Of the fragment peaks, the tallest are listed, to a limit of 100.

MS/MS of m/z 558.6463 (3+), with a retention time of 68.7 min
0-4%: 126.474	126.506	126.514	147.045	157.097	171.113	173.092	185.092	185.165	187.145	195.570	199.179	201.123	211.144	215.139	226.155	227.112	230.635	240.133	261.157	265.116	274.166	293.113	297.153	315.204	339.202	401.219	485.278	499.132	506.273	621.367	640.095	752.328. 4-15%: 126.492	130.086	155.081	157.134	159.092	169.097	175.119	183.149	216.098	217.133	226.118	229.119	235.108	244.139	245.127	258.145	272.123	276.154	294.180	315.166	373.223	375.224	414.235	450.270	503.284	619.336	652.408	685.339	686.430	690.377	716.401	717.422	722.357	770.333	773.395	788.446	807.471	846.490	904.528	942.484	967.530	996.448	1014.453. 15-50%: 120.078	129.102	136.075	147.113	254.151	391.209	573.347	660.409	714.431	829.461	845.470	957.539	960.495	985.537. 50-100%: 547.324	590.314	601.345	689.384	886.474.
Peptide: SRFPLLDGVVSQVEK
Posterior probability: 0.99
Runners-up: none
Modifications: none
Formula: C75H124N20O23
Source protein: Uncharacterized protein (SMACR_05836, A0A8S8ZFT8)
Species: Sordaria macrospora
Observed mass: 1672.917 Da
Peak assignments: imm. F = 120.08 | y1-H2O = 129.10 | y1-NH3 = 130.09 | y1 = 147.11 | int. GV = 157.10 | int. PL-CO = 183.15 | int. LD-CO = 201.12 | int. PL = 211.14 | int. SQ = 216.10 | int. FP-CO = 217.13 | b2-NH3 = 227.11 | int. LD = 229.12 | b2 = 244.14 | int. FP = 245.13 | y2-H2O = 258.15 | int. DGV = 272.12 | y2 = 276.15 | int. VSQ-H2O = 297.15 | int. VSQ = 315.17 | y3 = 375.22 | b3 = 391.21 | y8-H2O^2+ = 414.24 | y4-H2O = 485.28 | y4 = 503.28 | a5 = 573.35 | y5 = 590.31 | b5 = 601.35 | a6 = 686.43 | y6 = 689.38 | b6 = 714.43 | y7 = 788.45 | b7 = 829.46 | y8 = 845.47 | b8 = 886.47 | y9-H2O = 942.48 | y9 = 960.50 | b9-H2O = 967.53 | b9 = 985.54

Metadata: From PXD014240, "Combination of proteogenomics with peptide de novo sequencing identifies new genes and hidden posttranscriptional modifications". The sample analysed here came from Sordaria macrospora. Recorded for this sample: strain: R19027 (wild type); genotype: wild type; genome: PRJNA391581; material: mycelium; time: 7 days; medium: BMM liquid medium; method: trypsin digestion, pH 8. Proteolysis was carried out with trypsin.